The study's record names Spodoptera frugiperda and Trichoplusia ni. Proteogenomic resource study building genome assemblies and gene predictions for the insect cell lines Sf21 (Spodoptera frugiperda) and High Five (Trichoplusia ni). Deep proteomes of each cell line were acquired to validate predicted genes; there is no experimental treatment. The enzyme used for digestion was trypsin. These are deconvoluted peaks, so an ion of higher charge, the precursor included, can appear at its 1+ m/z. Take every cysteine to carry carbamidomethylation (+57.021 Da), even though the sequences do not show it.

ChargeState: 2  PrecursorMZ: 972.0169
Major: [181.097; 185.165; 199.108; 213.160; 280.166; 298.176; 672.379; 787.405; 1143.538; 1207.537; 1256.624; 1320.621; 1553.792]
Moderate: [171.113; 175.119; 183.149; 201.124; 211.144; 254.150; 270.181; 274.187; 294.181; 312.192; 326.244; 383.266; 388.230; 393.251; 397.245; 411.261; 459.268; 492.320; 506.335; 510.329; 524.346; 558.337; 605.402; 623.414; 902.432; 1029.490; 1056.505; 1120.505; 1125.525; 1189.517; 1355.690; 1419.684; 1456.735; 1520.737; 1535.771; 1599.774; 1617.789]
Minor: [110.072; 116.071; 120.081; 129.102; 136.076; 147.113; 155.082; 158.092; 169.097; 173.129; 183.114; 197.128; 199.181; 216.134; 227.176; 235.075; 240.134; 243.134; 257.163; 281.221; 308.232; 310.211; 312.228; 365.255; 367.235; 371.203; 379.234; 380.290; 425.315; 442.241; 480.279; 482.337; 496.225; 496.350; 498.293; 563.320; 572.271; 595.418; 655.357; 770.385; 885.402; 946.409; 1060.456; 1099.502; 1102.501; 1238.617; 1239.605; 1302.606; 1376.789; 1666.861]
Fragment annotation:
- y1-NH3, 158.092
- internal VA, 171.113
- internal TV-CO, 173.129
- y1, 175.119
- internal PT-H2O, 181.097
- internal TV-H2O, 183.114
- internal LP-CO, 183.149
- a2, 185.165
- internal PT, 199.108
- internal LL-CO, 199.181
- internal TV, 201.124
- internal LP, 211.144
- b2, 213.160
- internal LL, 227.176
- internal SM[Oxidation], 235.075
- y2-NH3, 257.163
- y2, 274.187
- internal PTV-H2O, 280.166
- internal LPT-H2O, 294.181
- internal PTV, 298.176
- b3-H2O, 308.232
- internal LPT, 312.192
- b3, 326.244
- y3-NH3, 371.203
- y3, 388.230
- internal LPTV, 411.261
- y4-NH3, 442.241
- y4, 459.268
- a5, 496.350
- internal PTVLS, 498.293
- b5-H2O, 506.335
- b5, 524.346
- y5, 558.337
- a6, 595.418
- b6-H2O, 605.402
- b6, 623.414
- y6-NH3, 655.357
- y6, 672.379
- y7-NH3, 770.385
- y7, 787.405
- y8-NH3, 885.402
- y8, 902.432
- y10-CH4SO, 1056.505
- y10-H2O, 1102.501
- y10, 1120.505
- y11-CH4SO, 1143.538
- y11-H2O, 1189.517
- y11, 1207.537
- y12-CH4SO, 1256.624
- y12-H2O, 1302.606
- y12, 1320.621
- y13-CH4SO, 1355.690
- y13, 1419.684
- y14-CH4SO, 1456.735
- y14, 1520.737
- y15-CH4SO, 1553.792
- y15-H2O, 1599.774
- y15, 1617.789
Match: VLLPTVLSM[Oxidation]ADDNVANVR
Est. probability: 0.99
Modified residues: oxidation on M9; Precursor mass error: -0.1 ppm; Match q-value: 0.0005; Observed mass: 1942.019 Da; Residues the ladder does not order: V1-L2, M9-A10